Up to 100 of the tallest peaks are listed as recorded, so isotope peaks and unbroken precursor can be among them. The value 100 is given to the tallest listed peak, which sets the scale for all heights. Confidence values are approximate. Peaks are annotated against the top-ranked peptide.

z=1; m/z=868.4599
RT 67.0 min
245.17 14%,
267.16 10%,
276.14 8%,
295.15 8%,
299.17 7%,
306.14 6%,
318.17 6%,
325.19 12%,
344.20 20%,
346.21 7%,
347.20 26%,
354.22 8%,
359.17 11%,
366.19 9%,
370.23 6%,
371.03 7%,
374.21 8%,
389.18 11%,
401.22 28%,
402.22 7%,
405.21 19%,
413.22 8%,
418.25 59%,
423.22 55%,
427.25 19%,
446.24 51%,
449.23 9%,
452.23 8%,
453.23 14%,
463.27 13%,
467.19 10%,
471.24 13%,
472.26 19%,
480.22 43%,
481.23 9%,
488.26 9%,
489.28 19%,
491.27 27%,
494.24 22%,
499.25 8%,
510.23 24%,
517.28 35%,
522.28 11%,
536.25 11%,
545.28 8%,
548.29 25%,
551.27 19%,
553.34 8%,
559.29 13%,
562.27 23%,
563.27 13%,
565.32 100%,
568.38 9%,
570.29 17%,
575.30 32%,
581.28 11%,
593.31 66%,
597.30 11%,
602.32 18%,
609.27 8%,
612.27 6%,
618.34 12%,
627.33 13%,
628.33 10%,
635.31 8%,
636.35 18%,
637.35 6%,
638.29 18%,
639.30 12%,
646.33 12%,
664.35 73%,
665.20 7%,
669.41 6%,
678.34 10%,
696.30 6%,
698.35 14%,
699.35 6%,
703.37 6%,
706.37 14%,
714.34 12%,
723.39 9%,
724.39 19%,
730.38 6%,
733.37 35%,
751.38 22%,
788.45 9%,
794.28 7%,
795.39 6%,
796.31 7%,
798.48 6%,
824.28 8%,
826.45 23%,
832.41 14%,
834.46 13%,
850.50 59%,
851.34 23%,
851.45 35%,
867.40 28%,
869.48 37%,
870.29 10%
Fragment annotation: 276.14 [y3] | 299.17 [b4] | 306.14 [int FAS] | 405.21 [y4-H2O] | 418.25 [a5] | 423.22 [y4] | 446.24 [b5] | 565.32 [a6] | 570.29 [y5] | 575.30 [b6-H2O] | 593.31 [b6] | 627.33 [y6] | 628.33 [y6 iso1] | 636.35 [a7] | 637.35 [a7 iso1] | 646.33 [b7-H2O] | 664.35 [b7] | 698.35 [y7] | 699.35 [y7 iso1] | 723.39 [a8] | 733.37 [b8-H2O] | 751.38 [b8] | 851.45 [parent-NH3]
Potential peptides:
- GLAGFFASV, 99%
Modifications: none
Monoisotopic mass: 867.4491 Da
Matched intensity: 38%
Bonds covered: 7 of 8
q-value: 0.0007
Organism: Homo sapiens
Precursor neutral mass: 867.453 Da

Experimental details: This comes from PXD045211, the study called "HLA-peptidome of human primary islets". Origin (species): Homo sapiens. Sample conditions: material: pancreatic islets; clinical group: non-diabetic donor; treatment: none (untreated); extract: HLA class I-bound peptides (W6/32 immunoprecipitation). The workflow contained no protease digestion step. Analysis was carried out on timsTOF SCP.